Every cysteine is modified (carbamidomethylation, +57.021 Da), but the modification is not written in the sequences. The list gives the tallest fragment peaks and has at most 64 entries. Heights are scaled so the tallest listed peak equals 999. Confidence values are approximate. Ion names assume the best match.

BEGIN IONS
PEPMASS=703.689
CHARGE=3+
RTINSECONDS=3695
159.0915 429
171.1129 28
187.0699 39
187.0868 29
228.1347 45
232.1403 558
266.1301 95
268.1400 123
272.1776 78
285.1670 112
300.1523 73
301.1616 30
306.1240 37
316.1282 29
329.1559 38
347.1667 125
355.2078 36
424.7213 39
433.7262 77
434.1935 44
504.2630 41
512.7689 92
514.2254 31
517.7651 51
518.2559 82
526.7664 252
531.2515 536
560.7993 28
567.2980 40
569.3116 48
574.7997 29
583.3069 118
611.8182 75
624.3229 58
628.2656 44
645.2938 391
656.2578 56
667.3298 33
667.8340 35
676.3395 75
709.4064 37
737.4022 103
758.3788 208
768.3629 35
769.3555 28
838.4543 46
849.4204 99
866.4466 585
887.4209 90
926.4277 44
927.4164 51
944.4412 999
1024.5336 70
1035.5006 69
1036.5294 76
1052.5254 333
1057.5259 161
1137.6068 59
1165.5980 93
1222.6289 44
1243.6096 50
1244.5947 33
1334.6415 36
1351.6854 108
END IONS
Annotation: 232.1403 y(2) +GR; 347.1667 y(3) +N(deam); 531.2515 y(5) +PS; 266.1301 y(5)²⁺; 645.2938 y(6) +N; 758.3788 y(7) +I; 887.4209 y(8) +E; 944.4412 y(9) +G; 1057.5259 y(10) +I; 1243.6096 y(11) +W; 285.1670 b(2) +QR; 567.2980 b(5) +PGQ; 624.3229 b(6) +G; 737.4022 b(7) +L; 866.4466 b(8) +E; 433.7262 b(8)²⁺; 1052.5254 b(9) +W; 526.7664 b(9)²⁺; 583.3069 b(10)²⁺ +I; 1222.6289 b(11) +G; 611.8182 b(11)²⁺; 676.3395 b(12)²⁺ +E; 329.1559 y(3)-H2O; 514.2254 y(5)-NH3; 628.2656 y(6)-NH3; 926.4277 y(9)-H2O; 927.4164 y(9)-NH3; 268.1400 b(2)-NH3; 849.4204 b(8)-NH3; 424.7213 b(8)-H2O²⁺; 1035.5006 b(9)-NH3; 517.7651 b(9)-H2O²⁺; 518.2559 b(9)-NH3²⁺; 574.7997 b(10)-NH3²⁺; 1334.6415 b(12)-NH3; 667.3298 b(12)-H2O²⁺; 709.4064 a(7); 838.4543 a(8); 1024.5336 a(9); 171.1129 int. GL; 187.0699 int. GE; 228.1347 int. IN; 300.1523 int. GLE; 316.1282 int. EW; 159.0915 immonium W; 667.8340 b(12)-H2O²⁺ isotope
Putative peptide: QRPGQGLEWIGEINPSN(deam)GR (prob. 0.99)
Chemical formula: C90H141N29O30
Monoisotopic mass: 2108.0399 Da

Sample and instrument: The sample derives from Mus musculus. Brain homogenate TRAP with anti-GFP magnetic beads after bead and IgG pre-clearing, KCl washes, Laemmli elution, SDS-PAGE single gel slice, in-gel trypsin/Lys-C digestion, label-free LC-MS/MS on Q Exactive HF-X. Digestion enzyme: trypsin. Method used for fragmentation: HCD.